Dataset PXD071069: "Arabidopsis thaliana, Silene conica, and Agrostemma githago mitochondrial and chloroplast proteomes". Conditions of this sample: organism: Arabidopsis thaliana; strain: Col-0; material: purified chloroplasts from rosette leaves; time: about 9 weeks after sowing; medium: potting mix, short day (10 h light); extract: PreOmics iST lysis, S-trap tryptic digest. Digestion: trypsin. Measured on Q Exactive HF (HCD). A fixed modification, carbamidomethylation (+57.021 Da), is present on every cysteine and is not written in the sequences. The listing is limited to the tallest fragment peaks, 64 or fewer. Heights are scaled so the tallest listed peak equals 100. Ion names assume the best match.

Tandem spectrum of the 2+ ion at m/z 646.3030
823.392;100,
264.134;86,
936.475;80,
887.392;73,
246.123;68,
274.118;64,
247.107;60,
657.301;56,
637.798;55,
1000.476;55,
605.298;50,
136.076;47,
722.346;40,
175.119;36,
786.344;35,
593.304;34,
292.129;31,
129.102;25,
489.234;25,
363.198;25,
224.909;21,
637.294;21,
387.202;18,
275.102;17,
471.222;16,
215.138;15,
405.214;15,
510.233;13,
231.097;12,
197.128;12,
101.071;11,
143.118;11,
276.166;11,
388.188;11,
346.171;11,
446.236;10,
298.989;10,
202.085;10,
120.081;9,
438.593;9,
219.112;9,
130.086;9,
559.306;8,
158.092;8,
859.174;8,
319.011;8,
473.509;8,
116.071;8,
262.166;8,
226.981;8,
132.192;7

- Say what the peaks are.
  a1 at 101.071 | Imm-F at 120.081 | Imm-Y at 136.076 | y1-NH3 at 158.092 | y1 at 175.119 | internal-LT-H2O at 197.128 | internal-LT at 215.138 | internal-TE at 231.097 | a2 at 264.134 | b2-H2O at 274.118 | b2-NH3 at 275.102 | y2 at 276.166 | b2 at 292.129 | y3-NH3 at 346.171 | y3 at 363.198 | b3-H2O at 387.202 | b3-NH3 at 388.188 | b3 at 405.214 | y4-CH4SO at 446.236 | b4-NH3 at 489.234 | y4 at 510.233 | y5-CH4SO at 593.304 | precursor-H2O^2 at 637.294 | y5 at 657.301 | y6-CH4SO at 722.346 | y6 at 786.344 | y7-CH4SO at 823.392 | y7 at 887.392 | y8-CH4SO at 936.475 | y8 at 1000.476

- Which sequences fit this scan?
  #1 QYLTEFM[Oxidation]STR, 99%

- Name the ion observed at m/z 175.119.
  The m/z 175.119 peak is y1, meaning the last residue (R), charge 1+.